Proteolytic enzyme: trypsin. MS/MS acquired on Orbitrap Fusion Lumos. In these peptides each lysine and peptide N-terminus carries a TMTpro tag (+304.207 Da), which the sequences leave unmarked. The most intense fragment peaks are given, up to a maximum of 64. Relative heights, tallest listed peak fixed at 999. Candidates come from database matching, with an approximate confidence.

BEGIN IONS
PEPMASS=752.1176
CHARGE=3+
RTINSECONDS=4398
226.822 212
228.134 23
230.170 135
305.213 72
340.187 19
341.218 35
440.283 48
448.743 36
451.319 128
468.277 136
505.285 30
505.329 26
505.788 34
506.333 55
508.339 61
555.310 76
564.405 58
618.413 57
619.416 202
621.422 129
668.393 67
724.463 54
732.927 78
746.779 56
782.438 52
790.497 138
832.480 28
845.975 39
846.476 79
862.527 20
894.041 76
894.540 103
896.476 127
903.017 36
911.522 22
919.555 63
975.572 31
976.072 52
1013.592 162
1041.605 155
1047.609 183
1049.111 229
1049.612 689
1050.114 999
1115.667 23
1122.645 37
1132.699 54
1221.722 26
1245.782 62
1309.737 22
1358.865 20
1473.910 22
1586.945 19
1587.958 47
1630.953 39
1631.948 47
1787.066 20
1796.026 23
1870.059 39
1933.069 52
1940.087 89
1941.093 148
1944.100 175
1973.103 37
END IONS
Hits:
1) YSINNIIVSRPEIK, 99%
Mods: only the fixed ones
Theoretical neutral mass: 2253.3342 Da
Intensity explained: 26%
Cleavages seen: 11 of 13
Neutral mass: 2253.331 Da
Order not shown by the fragments: S9-R10, P11-E12
Matched peaks:
cleaved tag	305.213
int(PEI)	340.187
int(NII)	341.218
a1	440.283
y1	451.319
b1	468.277
b2	555.310
y2	564.405
b3	668.393
b10++	732.927
b4	782.438
y4	790.497
b12++	845.975
b12++ iso1	846.476
y13++	894.041
y13++ iso1	894.540
b5	896.476
y7-NH3	1115.667
b7	1122.645
y7	1132.699
b8	1221.722
y8	1245.782
y9	1358.865
y11	1586.945
y13	1787.066